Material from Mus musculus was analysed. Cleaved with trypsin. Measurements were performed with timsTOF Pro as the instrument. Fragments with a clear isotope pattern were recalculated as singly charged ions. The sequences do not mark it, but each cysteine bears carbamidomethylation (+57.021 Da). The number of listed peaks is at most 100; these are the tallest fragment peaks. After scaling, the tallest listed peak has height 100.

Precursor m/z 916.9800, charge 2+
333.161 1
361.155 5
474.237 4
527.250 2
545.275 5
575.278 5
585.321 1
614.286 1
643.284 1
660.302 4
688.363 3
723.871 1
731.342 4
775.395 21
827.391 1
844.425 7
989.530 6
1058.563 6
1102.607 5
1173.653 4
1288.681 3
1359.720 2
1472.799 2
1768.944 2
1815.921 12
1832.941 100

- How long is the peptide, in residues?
  Its length is 16 residues.

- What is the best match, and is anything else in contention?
  M(+15.99)NVLADALK(+86.04)SINNAEK (0.90)

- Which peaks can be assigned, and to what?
  575.278 y5; 688.363 y6; 775.395 y7; 989.530 y8; 1102.607 y9; 1173.653 y10; 1288.681 y11; 1359.720 y12; 1472.799 y13; 361.155 b3; 474.237 b4; 545.275 b5; 660.302 b6; 731.342 b7; 844.425 b8; 1058.563 b9; 643.284 b6-17; 827.391 b8-17; 333.161 a3; 1832.941 precursor

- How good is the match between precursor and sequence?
  The calculated m/z comes out at 916.9748, for an error of +5.7 ppm.